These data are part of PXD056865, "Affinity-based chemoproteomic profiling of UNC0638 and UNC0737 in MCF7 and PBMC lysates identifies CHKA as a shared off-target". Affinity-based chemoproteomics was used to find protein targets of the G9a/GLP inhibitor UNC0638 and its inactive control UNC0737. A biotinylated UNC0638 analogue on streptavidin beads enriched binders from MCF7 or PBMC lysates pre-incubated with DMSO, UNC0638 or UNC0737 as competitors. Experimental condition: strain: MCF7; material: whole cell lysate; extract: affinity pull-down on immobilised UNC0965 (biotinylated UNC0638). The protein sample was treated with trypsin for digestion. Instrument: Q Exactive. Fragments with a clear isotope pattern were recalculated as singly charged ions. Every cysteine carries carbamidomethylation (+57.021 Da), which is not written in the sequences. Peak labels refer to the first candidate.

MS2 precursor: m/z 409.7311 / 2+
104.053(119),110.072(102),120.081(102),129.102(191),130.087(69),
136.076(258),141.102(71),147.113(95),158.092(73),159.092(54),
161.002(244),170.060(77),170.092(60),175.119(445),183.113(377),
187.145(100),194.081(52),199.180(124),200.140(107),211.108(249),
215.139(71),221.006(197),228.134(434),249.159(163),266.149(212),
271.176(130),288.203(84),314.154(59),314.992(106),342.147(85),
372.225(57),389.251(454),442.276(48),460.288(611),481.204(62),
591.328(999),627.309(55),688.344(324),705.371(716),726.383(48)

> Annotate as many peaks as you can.
175.119 is y1; 288.203 is y2; 389.251 is y3; 460.288 is y4; 591.328 is y5; 705.371 is y6; 228.134 is b2; 158.092 is y1-NH3; 271.176 is y2-NH3; 372.225 is y3-NH3; 442.276 is y4-H2O; 688.344 is y6-NH3; 211.108 is b2-NH3; 342.147 is b3-NH3; 200.140 is a2; 187.145 is int(TL-CO); 215.139 is int(TL); 104.053 is imm M

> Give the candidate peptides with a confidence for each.
LNMATLR (prob. 99%)

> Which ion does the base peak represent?
At m/z 591.328: y5, corresponding to the last 5 residues (MATLR), charge 1+.